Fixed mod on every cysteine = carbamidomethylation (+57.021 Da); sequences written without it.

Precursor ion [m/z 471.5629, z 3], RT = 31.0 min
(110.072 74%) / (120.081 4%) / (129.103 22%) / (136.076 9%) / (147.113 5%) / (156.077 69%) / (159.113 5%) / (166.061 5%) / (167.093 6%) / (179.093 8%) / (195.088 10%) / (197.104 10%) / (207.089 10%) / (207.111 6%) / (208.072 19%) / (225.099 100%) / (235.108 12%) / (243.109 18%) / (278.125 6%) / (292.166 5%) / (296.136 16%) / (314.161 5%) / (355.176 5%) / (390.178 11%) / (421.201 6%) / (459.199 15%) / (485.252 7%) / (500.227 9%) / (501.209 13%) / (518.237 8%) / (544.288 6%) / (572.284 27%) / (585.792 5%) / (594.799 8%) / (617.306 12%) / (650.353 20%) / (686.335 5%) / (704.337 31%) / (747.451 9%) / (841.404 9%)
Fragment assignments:
m/z 156.077: y1 +H
m/z 243.109: y2 +S
m/z 390.178: y3 +F
m/z 518.237: y4 +Q
m/z 617.306: y5 +V
m/z 704.337: y6 +S
m/z 841.404: y7 +H
m/z 421.201: y7(2+)
m/z 594.799: y10(2+) +AYI
m/z 225.099: b2 +SH
m/z 296.136: b3 +A
m/z 459.199: b4 +Y
m/z 572.284: b5 +I
m/z 355.176: b6(2+) +H
m/z 585.792: b10(2+)
m/z 500.227: y4-H2O
m/z 501.209: y4-NH3
m/z 207.089: b2-H2O
m/z 278.125: b3-H2O
m/z 197.104: a2
m/z 544.288: a5
m/z 235.108: internal-AY
m/z 485.252: internal-HAYI
m/z 110.072: H immonium
m/z 120.081: F immonium
m/z 136.076: Y immonium
Possible identities:
  SHAYIHSVQFSH, 99%
Mods: none
Elemental formula: C64H89N19O18
Theoretical neutral mass: 1411.6633 Da
Error: +2.5 ppm
Matched intensity: 79%
Backbone bonds with an ion: 10 of 11
From protein: Ubiquitin carboxyl-terminal hydrolase 39 (USP39, Q53GS9)
Protein positions: 150-161
Measured neutral mass: 1411.667 Da
Order taken from the database: S1-H2

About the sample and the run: Biological source: Homo sapiens. MS2 fragmentation method: HCD.